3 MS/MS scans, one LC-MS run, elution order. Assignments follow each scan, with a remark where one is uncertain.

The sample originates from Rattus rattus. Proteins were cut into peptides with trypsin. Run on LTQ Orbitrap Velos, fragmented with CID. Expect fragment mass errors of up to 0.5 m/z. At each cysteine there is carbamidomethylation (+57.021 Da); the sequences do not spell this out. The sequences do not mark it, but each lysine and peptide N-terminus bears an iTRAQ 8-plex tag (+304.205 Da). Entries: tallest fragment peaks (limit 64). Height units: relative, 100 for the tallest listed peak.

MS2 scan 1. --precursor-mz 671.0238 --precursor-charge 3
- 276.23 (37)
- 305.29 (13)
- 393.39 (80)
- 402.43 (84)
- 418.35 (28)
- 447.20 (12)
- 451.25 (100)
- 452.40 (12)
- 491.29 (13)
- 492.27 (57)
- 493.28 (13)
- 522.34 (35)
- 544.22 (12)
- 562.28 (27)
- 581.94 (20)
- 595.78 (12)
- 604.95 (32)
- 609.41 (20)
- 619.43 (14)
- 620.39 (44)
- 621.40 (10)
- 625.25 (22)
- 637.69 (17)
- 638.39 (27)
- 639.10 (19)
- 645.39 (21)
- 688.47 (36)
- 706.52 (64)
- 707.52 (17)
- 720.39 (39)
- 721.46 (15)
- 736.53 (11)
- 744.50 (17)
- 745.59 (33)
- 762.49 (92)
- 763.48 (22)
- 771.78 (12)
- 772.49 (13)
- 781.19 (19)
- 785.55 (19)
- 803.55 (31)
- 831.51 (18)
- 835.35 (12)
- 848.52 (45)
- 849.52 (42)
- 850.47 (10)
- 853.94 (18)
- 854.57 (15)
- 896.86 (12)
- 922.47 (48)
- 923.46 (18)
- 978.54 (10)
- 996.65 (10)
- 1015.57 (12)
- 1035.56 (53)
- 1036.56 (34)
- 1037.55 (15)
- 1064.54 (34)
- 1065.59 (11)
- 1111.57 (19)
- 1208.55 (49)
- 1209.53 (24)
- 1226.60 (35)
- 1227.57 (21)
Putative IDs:
#1 GEATVSFDD(-h2o)PPSAK 70%
#2 GEATVSFD(-h2o)DPPSAK 15%
Identified fragments, assuming the first:
- y3^2+, 305.29
- y5^2+, 402.43
- y1, 451.25
- y1 isotope, 452.40
- b2, 491.29
- y2, 522.34
- b3, 562.28
- y8^2+, 581.94
- b9-H2O^2+, 595.78
- b9^2+, 604.95
- y3, 609.41
- y9^2+, 625.25
- b4-H2O, 645.39
- y4, 706.52
- y4 isotope, 707.52
- b12-H2O^2+, 736.53
- b5-H2O, 744.50
- b12^2+, 745.59
- b5, 762.49
- b5 isotope, 763.48
- b13^2+, 781.19
- y5, 803.55
- b6-H2O, 831.51
- b7-H2O, 978.54
- b7, 996.65
- y7, 1015.57
- b8, 1111.57
- b9, 1208.55
- b9 isotope, 1209.53

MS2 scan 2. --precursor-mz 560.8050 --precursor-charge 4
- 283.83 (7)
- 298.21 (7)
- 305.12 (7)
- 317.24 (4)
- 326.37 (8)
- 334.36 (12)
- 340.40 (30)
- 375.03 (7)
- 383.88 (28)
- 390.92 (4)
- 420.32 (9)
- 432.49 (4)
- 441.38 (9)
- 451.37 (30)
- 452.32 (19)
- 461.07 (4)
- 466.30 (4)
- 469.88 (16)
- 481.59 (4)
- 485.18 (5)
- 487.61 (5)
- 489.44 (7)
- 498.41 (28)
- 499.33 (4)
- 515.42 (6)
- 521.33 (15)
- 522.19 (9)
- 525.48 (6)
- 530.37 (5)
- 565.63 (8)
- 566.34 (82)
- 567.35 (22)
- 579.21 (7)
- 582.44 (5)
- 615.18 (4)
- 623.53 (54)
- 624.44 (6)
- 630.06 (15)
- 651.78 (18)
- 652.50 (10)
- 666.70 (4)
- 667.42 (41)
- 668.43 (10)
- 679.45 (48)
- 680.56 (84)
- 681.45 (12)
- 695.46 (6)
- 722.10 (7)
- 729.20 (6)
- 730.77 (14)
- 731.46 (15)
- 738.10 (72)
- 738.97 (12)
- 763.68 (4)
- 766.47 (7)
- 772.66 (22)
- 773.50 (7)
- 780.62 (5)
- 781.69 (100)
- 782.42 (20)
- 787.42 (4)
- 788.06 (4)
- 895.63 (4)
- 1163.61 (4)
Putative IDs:
#1 FNISN(deam)GGPAPEAITDK 90%
#2 FN(deam)ISNGGPAPEAITDK 5%
Calculated monoisotopic mass: 2239.1946 Da
Mass error: -1.6 ppm
Intensity explained: 70%
Cleavages seen: 10 of 15
Identified fragments, assuming the first:
- y3^2+, 334.36
- b3^2+, 340.40
- b4^2+, 383.88
- y4^2+, 390.92
- b5^2+, 441.38
- y1, 451.37
- b6^2+, 469.88
- b7^2+, 498.41
- y2 or b2, 566.34
- b9^2+, 582.44
- y9^2+, 623.53
- y10^2+, 651.78
- y3, 667.42
- y3 isotope, 668.43
- b3, 679.45
- y11^2+, 680.56
- b11^2+, 695.46
- b12^2+, 730.77
- y12^2+, 738.10
- b4, 766.47
- y13-H2O^2+, 772.66
- y4, 780.62
- y13^2+, 781.69
- b13^2+, 787.42
- b9, 1163.61

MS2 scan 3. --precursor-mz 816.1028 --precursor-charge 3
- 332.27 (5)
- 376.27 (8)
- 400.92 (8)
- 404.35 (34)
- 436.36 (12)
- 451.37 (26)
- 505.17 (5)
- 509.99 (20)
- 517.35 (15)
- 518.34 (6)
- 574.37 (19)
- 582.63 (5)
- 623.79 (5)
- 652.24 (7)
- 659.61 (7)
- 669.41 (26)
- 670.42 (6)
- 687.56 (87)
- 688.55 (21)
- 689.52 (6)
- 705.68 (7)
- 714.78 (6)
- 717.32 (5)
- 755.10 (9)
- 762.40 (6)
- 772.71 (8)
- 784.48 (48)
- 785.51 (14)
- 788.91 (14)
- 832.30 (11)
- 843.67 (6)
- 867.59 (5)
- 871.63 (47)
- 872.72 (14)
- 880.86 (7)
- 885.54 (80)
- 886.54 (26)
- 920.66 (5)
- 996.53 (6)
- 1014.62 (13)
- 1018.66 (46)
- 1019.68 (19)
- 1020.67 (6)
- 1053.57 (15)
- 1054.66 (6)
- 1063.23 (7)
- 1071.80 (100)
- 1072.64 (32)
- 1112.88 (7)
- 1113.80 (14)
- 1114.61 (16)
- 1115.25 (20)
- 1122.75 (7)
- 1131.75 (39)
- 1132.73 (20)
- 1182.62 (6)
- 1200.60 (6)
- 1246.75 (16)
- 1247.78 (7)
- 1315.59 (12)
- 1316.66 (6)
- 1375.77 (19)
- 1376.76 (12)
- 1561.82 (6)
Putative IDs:
#1 VLGILAM(ox)IDEGETDW(diox)K 90%
Calculated monoisotopic mass: 2445.2923 Da
Mass error: -2.3 ppm
Intensity explained: 83%
Cleavages seen: 15 of 15
Identified fragments:
- a1, 376.27
- b5^2+, 400.92
- b1, 404.35
- b6^2+, 436.36
- y1, 451.37
- b7^2+, 509.99
- b2, 517.35
- b2 isotope, 518.34
- b3, 574.37
- y2, 669.41
- y2 isotope, 670.42
- b4, 687.56
- y9^2+, 714.78
- y3, 784.48
- y3 isotope, 785.51
- b13^2+, 832.30
- a6, 843.67
- y4-H2O, 867.59
- b6, 871.63
- b6 isotope, 872.72
- y4, 885.54
- y4 isotope, 886.54
- y5-H2O, 996.53
- y5, 1014.62
- b7, 1018.66
- b7 isotope, 1019.68
- y6-H2O, 1053.57
- y6-H2O isotope, 1054.66
- y6, 1071.80
- y6 isotope, 1072.64
- b8-H2O, 1113.80
- b8, 1131.75
- b8 isotope, 1132.73
- y7-H2O, 1182.62
- y7, 1200.60
- b9, 1246.75
- b9 isotope, 1247.78
- y8, 1315.59
- y8 isotope, 1316.66
- b10, 1375.77
- b10 isotope, 1376.76
- b12, 1561.82